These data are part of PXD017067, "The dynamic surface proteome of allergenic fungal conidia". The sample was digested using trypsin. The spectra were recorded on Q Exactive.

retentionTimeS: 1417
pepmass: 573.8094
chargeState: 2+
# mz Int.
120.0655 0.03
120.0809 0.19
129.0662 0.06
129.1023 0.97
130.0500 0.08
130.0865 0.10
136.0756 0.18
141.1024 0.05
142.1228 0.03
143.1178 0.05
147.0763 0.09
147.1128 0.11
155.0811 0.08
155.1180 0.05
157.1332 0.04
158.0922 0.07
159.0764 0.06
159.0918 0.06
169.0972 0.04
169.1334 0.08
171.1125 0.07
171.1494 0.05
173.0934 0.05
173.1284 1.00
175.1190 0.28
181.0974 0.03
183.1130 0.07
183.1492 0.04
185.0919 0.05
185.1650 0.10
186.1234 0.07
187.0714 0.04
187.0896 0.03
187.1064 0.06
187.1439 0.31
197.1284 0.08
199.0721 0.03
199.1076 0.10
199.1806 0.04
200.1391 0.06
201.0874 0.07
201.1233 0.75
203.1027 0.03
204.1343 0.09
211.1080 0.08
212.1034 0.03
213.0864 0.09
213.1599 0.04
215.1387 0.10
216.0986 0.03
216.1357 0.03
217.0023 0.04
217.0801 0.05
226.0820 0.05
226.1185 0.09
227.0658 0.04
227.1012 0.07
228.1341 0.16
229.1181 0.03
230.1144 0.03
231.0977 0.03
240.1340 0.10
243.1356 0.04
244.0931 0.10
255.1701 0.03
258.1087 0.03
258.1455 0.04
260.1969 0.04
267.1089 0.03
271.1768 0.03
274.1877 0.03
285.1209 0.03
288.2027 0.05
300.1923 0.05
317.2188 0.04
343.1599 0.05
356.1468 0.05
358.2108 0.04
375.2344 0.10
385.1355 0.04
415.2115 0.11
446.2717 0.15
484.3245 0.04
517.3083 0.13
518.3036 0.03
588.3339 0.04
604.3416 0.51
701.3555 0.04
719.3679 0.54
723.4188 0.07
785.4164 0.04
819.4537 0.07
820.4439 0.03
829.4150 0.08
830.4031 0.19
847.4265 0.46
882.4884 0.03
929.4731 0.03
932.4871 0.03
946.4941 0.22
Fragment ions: 158.0922 -> y1-NH3 | 159.0764 -> int SA | 173.1284 -> a2 | 175.1190 -> y1 | 183.1130 -> b2-H2O | 185.1650 -> int LV-CO | 200.1391 -> int VQ-CO | 201.1233 -> b2 | 212.1034 -> int SAA-H2O | 213.1599 -> int LV | 216.0986 -> int QD-CO | 228.1341 -> int VQ | 230.1144 -> int SAA | 244.0931 -> int QD | 271.1768 -> y2-NH3 | 288.2027 -> y2 | 300.1923 -> b3 | 343.1599 -> int VQD | 358.2108 -> y3-NH3 | 375.2344 -> y3 | 415.2115 -> y8-H2O 2+ | 446.2717 -> y4 | 517.3083 -> y5 | 604.3416 -> y6 | 719.3679 -> y7 | 829.4150 -> y8-H2O | 830.4031 -> y8-NH3 | 847.4265 -> y8 | 929.4731 -> y9-NH3 | 946.4941 -> y9
Proposed peptides:
* SLVQDSAASLR (99%)
Mods: none | Formula: C47H83N15O18 | Calculated mass: 1145.6041 Da | Mass error: +0.2 ppm | Backbone bonds with an ion: 9 of 10 | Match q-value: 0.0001 | Neutral mass: 1145.604 Da | Cleavage: one end was not made by the enzyme | Order not fixed by the main ion series: S1-L2